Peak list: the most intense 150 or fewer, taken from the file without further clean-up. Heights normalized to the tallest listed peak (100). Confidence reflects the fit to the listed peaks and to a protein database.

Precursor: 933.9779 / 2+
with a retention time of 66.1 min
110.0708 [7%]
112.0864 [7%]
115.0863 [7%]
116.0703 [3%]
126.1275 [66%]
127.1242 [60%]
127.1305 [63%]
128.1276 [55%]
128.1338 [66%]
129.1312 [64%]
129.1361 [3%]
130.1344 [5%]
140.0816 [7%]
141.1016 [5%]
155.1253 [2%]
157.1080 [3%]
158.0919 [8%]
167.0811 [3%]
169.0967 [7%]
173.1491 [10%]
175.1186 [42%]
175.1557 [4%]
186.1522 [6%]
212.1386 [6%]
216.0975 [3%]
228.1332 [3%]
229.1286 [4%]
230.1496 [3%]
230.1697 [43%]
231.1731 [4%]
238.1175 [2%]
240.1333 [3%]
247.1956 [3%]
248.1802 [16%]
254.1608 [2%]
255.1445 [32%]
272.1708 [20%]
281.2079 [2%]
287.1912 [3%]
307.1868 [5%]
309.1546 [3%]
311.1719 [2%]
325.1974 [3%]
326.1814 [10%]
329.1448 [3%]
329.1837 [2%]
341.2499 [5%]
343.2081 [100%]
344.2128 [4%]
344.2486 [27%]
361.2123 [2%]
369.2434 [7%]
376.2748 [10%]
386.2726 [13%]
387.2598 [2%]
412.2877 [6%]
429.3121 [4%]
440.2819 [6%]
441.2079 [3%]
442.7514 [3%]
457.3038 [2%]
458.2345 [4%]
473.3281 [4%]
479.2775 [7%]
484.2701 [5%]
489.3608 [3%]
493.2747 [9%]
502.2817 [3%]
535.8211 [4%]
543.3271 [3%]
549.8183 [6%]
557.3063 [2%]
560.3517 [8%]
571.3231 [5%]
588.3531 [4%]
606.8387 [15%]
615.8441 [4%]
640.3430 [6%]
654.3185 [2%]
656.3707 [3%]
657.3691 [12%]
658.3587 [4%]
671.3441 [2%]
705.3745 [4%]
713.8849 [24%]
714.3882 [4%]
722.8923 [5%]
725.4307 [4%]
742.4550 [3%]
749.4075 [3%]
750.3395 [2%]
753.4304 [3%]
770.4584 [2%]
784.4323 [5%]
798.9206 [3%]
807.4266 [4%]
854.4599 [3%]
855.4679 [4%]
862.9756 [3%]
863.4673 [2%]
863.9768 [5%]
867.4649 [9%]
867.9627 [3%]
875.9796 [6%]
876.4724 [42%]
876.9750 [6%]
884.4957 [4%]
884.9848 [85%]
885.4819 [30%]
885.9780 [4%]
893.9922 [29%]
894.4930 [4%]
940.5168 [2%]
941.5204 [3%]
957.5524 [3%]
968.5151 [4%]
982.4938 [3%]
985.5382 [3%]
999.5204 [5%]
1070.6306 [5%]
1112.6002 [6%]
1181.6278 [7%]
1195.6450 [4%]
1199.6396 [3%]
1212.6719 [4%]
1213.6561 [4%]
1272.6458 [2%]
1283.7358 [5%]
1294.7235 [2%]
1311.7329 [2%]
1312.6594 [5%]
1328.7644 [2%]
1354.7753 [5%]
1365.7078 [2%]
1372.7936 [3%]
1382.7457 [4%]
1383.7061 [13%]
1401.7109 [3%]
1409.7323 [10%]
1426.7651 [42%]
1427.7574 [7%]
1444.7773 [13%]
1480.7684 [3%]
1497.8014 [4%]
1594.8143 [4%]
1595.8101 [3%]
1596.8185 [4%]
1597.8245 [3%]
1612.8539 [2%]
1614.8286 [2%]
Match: (tmt)-RAMS(ph)LNTLNVDAPR
Posterior probability: 99%
Also possible: -
PTMs: a TMT 6/10/11-plex tag on the N-terminus and phosphorylation on S4
Precursor mass error: +1.4 ppm
Matched intensity: 71%
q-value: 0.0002
Protein's organism: Homo sapiens
Precursor neutral mass: 1865.941 Da
Peak identities: 175.1186 is y1+, 272.1708 is y2+, 343.2081 is y3+, 458.2345 is y4+, 557.3063 is y5+, 671.3441 is y6+, 784.4323 is y7+, 999.5204 is y9+, 1112.6002 is y10+, 386.2726 is b1+, 457.3038 is b2+, 588.3531 is b3+, 982.4938 is b6+, 1409.7323 is b10+, 705.3745 is b10++, 157.1080 is y1-H2O+, 158.0919 is y1-NH3+, 254.1608 is y2-H2O+, 255.1445 is y2-NH3+, 325.1974 is y3-H2O+, 326.1814 is y3-NH3+, 441.2079 is y4-NH3+, 654.3185 is y6-NH3+, 867.4649 is y8-H2O+, 1181.6278 is y11-H3PO4+, 1312.6594 is y12-H3PO4+, 1383.7061 is y13-H3PO4+, 440.2819 is b2-NH3+, 571.3231 is b3-NH3+, 657.3691 is b4-H3PO4+, 770.4584 is b5-H3PO4+, 884.4957 is b6-H3PO4+, 985.5382 is b7-H3PO4+, 493.2747 is b7-H3PO4++, 549.8183 is b8-H3PO4++, 1212.6719 is b9-H3PO4+, 606.8387 is b9-H3PO4++, 1311.7329 is b10-H3PO4+, 656.3707 is b10-H3PO4++, 1426.7651 is b11-H3PO4+, 713.8849 is b11-H3PO4++, 1497.8014 is b12-H3PO4+, 749.4075 is b12-H3PO4++, 429.3121 is a2+, 560.3517 is a3+, 884.9848 is precursor-H3PO4++, 141.1016 is int(AP-CO), 169.0967 is int(AP), 216.0975 is int(NT), 228.1332 is int(LN), 311.1719 is int(LNT-H2O), 329.1448 is int(NVD), 329.1837 is int(LNT), 112.0864 is imm. R-NH3, 230.1697 is cleaved tag, 126.1275 is reporter ion, 127.1242 is reporter ion, 127.1305 is reporter ion, 128.1276 is reporter ion, 128.1338 is reporter ion, 129.1312 is reporter ion, 129.1361 is reporter ion, 130.1344 is reporter ion, 231.1731 is cleaved tag 13C, 344.2128 is y3+ 13C, 714.3882 is b11-H3PO4++ 13C, 885.4819 is precursor-H3PO4++ 13C, 885.9780 is precursor-H3PO4++ 13C2, 1427.7574 is b11-H3PO4+ 13C

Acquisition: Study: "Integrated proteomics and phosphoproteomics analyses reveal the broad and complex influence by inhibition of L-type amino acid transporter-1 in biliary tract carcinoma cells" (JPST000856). Source organism: Homo sapiens. Experimental condition: strain: HuCCT1; material: biliary tract cancer cells; extract: IMAC phosphopeptide enrichment. The sample was digested using trypsin. Measured on Q Exactive.